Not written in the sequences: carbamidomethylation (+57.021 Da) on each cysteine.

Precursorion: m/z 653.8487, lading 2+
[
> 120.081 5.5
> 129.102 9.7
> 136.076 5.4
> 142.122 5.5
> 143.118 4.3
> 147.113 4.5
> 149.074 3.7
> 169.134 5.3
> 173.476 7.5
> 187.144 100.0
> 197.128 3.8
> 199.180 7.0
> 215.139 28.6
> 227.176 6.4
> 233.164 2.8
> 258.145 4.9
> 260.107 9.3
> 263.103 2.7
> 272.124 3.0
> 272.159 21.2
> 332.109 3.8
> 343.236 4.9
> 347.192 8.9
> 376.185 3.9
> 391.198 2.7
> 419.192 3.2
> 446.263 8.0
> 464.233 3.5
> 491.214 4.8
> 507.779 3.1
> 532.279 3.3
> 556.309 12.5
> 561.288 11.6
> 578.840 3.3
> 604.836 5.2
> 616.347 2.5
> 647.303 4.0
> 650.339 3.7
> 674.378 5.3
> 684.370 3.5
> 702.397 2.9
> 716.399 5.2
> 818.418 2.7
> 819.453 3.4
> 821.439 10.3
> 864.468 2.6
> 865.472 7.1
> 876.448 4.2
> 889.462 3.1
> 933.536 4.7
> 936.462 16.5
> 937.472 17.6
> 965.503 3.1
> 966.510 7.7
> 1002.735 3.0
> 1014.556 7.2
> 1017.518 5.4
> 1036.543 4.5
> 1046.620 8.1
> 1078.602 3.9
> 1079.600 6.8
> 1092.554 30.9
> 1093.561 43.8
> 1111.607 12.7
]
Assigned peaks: 147.113 [y(1)]; 347.192 [y(3)]; 446.263 [y(4)]; 561.288 [y(5)]; 674.378 [y(6)]; 821.439 [y(7)]; 936.462 [y(8)]; 1092.554 [y(10)]; 215.139 [b(2)]; 272.159 [b(3)]; 129.102 [y(1)-H2O]; 258.145 [y(2)-H2O]; 1017.518 [y(9)-H2O]; 197.128 [b(2)-H2O]; 187.144 [a(2)]; 263.103 [internal DF]; 272.124 [internal GVD]; 376.185 [internal DFI]; 419.192 [internal GVDF]; 491.214 [internal DFID]; 120.081 [F immonium]; 937.472 [y(8) 13C]
Best hit: TLGVDFIDVAT[+27.9949]K
Certainty: 90%
Elemental formula: C59H95N13O20; Cleavages seen: 9 of 11; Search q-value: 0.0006; Protein: Carbamoyl-phosphate synthase [ammonia], mitochondrial (Cps1, Q8C196); Location: 1270-1281; Species: Mus musculus; Neutral mass: 1305.683 Da; Residues whose order the peaks leave open: T1-L2, A10-T11

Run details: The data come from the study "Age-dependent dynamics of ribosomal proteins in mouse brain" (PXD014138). Taxon: Mus musculus. The sample: strain: CD-1 IGS. Digestion: trypsin. The instrument used was Orbitrap Fusion.